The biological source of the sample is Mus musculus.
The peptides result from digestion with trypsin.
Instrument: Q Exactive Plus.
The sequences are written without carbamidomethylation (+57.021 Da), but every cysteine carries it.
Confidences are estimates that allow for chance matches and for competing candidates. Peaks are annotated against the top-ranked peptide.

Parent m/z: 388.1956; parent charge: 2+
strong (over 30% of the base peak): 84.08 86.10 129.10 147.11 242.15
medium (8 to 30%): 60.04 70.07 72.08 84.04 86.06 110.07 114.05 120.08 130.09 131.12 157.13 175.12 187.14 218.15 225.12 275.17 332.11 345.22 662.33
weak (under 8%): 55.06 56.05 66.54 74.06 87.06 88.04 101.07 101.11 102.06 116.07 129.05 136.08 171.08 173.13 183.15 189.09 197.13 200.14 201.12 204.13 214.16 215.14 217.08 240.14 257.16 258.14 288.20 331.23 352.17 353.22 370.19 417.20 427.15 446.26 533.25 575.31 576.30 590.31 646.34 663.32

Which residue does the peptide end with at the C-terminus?
Lysine, K.

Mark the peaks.
ion	m/z
Imm-S	60.04
Imm-E-H2O	84.04
Imm-K-NH3	84.08
a1	86.06
Imm-L/I	86.10
Imm-D	88.04
Imm-K	101.11
Imm-E	102.06
b1	114.05
y1-H2O	129.10
y1-NH3	130.09
y1	147.11
y2-H2O	200.14
y2-NH3	201.12
y2	218.15
y3	331.23
int SED	332.11
b4-H2O	427.15
y4	446.26
y6	662.33

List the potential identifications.
#1 [Acetyl]-ASEDIAK	99%

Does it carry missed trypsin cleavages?
The peptide contains none.

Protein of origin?
Ran GTPase-activating protein 1 (Rangap1, P46061), residues 2 to 8.